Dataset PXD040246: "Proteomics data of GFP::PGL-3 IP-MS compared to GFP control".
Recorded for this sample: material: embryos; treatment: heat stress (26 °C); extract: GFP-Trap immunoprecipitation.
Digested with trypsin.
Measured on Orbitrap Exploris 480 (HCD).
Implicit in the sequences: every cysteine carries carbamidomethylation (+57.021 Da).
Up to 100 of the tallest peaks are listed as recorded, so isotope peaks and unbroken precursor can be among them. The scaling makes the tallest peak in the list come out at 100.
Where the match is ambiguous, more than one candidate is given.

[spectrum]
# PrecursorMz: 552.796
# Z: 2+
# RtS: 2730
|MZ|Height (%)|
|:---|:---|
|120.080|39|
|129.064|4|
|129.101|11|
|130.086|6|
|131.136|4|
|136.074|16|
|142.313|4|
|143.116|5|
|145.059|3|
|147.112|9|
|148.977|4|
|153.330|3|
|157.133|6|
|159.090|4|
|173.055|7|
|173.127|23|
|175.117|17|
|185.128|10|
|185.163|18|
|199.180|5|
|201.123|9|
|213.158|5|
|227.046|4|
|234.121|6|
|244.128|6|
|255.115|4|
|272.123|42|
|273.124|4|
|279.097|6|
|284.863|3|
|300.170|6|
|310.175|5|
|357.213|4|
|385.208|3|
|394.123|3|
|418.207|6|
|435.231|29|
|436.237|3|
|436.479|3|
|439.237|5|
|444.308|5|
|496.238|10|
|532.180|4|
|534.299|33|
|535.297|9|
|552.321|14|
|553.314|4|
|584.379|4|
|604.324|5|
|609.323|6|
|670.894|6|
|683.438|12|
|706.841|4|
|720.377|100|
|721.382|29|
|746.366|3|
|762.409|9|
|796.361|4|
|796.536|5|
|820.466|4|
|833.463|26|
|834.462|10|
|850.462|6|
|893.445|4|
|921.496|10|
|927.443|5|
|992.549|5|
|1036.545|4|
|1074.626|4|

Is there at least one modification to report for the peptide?
No, none.

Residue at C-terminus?
Arginine (R)

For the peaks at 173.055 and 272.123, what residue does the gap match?
Observed 99.068, residue mass 99.068, matched to valine (V).

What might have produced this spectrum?
GDVIWVPYR
Certainty: 99%

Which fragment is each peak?
m/z 136.074: Imm-Y
m/z 145.059: a2
m/z 159.090: Imm-W
m/z 173.055: b2
m/z 175.117: y1
m/z 185.163: int(VI-CO)
m/z 213.158: int(VI)
m/z 244.128: a3
m/z 272.123: b3
m/z 273.124: b3 isotope
m/z 300.170: int(IW)
m/z 357.213: a4
m/z 385.208: b4
m/z 418.207: y3-NH3
m/z 435.231: y3
m/z 436.237: y3 isotope
m/z 534.299: y4
m/z 720.377: y5
m/z 721.382: y5 isotope
m/z 833.463: y6
m/z 834.462: y6 isotope